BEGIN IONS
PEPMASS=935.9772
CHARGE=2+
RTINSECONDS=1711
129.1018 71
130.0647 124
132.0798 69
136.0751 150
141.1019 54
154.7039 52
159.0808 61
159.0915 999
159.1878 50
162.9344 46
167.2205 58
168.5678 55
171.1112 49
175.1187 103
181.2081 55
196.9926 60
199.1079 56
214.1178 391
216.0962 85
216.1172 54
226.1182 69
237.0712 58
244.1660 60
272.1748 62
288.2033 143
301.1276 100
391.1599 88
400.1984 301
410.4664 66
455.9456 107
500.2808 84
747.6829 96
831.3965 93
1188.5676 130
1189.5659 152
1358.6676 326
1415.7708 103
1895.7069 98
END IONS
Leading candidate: VNWLGLGPQENYPDRL, 90%
Molecular formula: C85H127N23O25
Mass error: +1.3 ppm
Cleavages seen: 6 of 15
Neutral mass: 1869.940 Da
Peptide ends: one end was not made by the enzyme
Stretches of unproven order: V1-N2, G5-L6, G7-Y12, P13-D14, R15-L16
Identified fragments: y2 (288.20), y4 (500.28), y10 (1188.57), y12 (1358.67), b2 (214.12), b3 (400.20), LG internal (171.11), PQ internal (226.12), NW internal (301.13), Imm-Y (136.08), Imm-W (159.09), y10 iso1 (1189.57)

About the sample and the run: Protein digestion was performed with trypsin. Fragmentation: HCD.